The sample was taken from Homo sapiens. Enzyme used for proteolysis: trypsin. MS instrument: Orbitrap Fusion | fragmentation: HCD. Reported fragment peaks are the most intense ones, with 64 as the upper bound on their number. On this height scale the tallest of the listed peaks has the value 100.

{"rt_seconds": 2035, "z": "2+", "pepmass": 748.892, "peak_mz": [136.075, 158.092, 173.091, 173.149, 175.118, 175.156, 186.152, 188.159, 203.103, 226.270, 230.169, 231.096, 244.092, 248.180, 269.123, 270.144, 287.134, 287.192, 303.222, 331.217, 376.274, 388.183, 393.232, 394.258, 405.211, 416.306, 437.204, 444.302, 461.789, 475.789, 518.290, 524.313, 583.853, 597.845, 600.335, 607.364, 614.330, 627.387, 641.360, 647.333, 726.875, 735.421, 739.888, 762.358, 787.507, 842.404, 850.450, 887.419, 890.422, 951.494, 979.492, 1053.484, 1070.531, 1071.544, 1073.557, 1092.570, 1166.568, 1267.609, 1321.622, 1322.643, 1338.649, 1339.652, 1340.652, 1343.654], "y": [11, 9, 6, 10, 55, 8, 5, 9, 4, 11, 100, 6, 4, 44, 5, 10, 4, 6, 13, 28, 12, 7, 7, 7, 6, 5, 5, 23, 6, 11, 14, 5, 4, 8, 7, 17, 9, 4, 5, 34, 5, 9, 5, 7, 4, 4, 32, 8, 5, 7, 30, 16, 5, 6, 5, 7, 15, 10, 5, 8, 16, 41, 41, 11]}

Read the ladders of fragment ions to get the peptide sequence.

Neutral mass 1495.769 Da (precursor m/z 748.892, 2+).

y series read C-terminus first; origin at water plus a proton (19.018):
y1 175.118: +156.100 = R
y3 405.211: +230.093 = maybe E + T, or M + V; order not shown
y4 518.290: +113.079 = L/I
y5 647.333: +129.043 = E
y6 762.358: +115.025 = D
y7 890.422: +128.064 = Q
y8 1053.484: +163.062 = Y
y9 1166.568: +113.084 = L/I
Remainder from the last y ion to MH+: 330.21 = T with the terminal +229.16

b series, reading in from the N-terminus, initial value a proton (1.007):
b1 331.217: +330.210 = T with the terminal +229.16
b2 444.302: +113.085 = L/I
b3 607.364: +163.062 = Y
b4 735.421: +128.057 = Q
b5 850.450: +115.029 = D
b6 979.492: +129.042 = E
b7 1092.570: +113.078 = L/I
Whole peptide (MH+, less water) minus the last b ion: 386.20 = a gap (residues unknown)

Partial sequence: (+229.16)-TLYQDEL[230.093 Da]R. Leu and Ile weigh the same, so both are written L.

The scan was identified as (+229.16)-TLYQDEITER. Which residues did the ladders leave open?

230.093 = TE (calculated 230.090)
The peptide's calculated mass is 1495.772 Da.

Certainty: 0.99
Ion assignments: 136.075 [immonium Y], 158.092 [y1-NH3], 175.118 [y1], 203.103 [internal TE-CO], 230.169 [whole tag], 231.096 [internal TE], 244.092 [internal QD], 287.134 [y2-NH3], 303.222 [a1], 331.217 [b1], 388.183 [y3-NH3], 405.211 [y3], 416.306 [a2], 437.204 [y7-NH3++], 444.302 [b2], 518.290 [y4], 607.364 [b3], 647.333 [y5], 735.421 [b4], 739.888 [precursor-H2O++], 762.358 [y6], 850.450 [b5], 890.422 [y7], 951.494 [a6], 979.492 [b6], 1053.484 [y8], 1092.570 [b7], 1166.568 [y9]